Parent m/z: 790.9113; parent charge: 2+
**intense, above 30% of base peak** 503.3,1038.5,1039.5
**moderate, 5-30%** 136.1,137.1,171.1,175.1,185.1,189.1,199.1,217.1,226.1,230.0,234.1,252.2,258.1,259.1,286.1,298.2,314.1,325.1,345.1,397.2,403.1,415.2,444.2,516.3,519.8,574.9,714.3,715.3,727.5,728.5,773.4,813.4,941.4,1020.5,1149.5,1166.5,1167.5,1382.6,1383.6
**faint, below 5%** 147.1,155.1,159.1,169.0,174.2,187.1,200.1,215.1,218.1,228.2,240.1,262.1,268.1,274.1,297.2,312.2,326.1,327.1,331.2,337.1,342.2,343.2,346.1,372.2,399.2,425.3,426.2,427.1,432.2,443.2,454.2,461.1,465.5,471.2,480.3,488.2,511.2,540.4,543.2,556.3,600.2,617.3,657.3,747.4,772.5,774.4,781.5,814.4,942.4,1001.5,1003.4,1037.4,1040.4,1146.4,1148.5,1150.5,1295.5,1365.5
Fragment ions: 1038.5 (y9), 1039.5 (y9 13C), 714.3 (y6), 171.1 (a2), 199.1 (b2), 1382.6 (y12), 813.4 (y7), 519.8 (y9^2), 185.1 (y1), 1166.5 (y10), 1383.6 (y12 13C), 314.1 (y2), 574.9 (y10-18^2), 286.1 (b3), 941.4 (y8), 1167.5 (y10 13C), 715.3 (y6 13C), 415.2 (b4), 1020.5 (y9-18), 397.2 (b4-18), 258.1 (a3), 268.1 (b3-18), 543.2 (b5), 556.3 (y4), 814.4 (y7 13C), 426.2 (y3-17), 657.3 (y5), 942.4 (y8 13C), 443.2 (y3), 297.2 (y2-17), 1148.5 (y10-18)
Sequence: VVSEQPQVGTLEER(+10)
ID confidence: high
Precursor error: -0.0 ppm | Explained intensity: 51% | Bond coverage: 12 of 13 | Protein's organism: Homo sapiens | Observed mass: 1579.808 Da | Residues whose order the peaks leave open: none

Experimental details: The analysed material came from Homo sapiens. The mass spectrometer was Orbitrap Fusion. Fragment tolerance: 0.5 m/z.